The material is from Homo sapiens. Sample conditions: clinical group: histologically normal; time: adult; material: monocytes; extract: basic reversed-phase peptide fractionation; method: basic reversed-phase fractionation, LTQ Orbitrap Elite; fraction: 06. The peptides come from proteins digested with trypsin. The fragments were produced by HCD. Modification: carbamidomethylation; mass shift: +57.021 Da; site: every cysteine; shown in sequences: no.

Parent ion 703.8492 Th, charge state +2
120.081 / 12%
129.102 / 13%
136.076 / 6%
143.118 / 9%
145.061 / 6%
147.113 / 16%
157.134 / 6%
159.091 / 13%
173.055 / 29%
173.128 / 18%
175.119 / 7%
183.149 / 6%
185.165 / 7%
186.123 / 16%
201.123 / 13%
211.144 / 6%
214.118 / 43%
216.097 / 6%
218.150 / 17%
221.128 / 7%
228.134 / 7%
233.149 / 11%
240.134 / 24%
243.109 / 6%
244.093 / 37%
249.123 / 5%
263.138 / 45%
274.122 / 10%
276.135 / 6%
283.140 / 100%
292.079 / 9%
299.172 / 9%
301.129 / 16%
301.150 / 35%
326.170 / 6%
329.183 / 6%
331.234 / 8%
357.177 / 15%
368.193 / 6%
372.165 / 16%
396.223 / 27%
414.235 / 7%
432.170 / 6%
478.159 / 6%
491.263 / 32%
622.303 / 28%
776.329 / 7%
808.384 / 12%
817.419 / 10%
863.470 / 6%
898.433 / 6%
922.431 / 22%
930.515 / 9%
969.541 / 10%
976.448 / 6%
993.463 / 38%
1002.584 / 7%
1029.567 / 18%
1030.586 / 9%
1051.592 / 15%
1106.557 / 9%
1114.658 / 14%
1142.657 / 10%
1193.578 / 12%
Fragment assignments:
mz,ion
147.11,y1
218.15,y2
331.23,y3
491.26,y4
622.30,y5
808.38,y6
922.43,y7
993.46,y8
1106.56,y9
1193.58,y10
214.12,b2
301.15,b3
414.24,b4
129.10,y1-H2O
201.12,y2-NH3
283.14,b3-H2O
396.22,b4-H2O
186.12,a2
274.12,int. CL
292.08,int. MC
299.17,int. LAN
301.13,int. NW
372.17,int. ANW
432.17,int. NWM
478.16,int. WMC
159.09,immonium W
Peptide candidates:
  (+43.01)-GISLANWMCLAK (near certain)
Elemental formula: C61H99N17O17S2
Calculated mass: 1405.6846 Da
Intensity explained: 55%
From protein: Lysozyme C (LYZ, P61626)
Position in protein: 40-51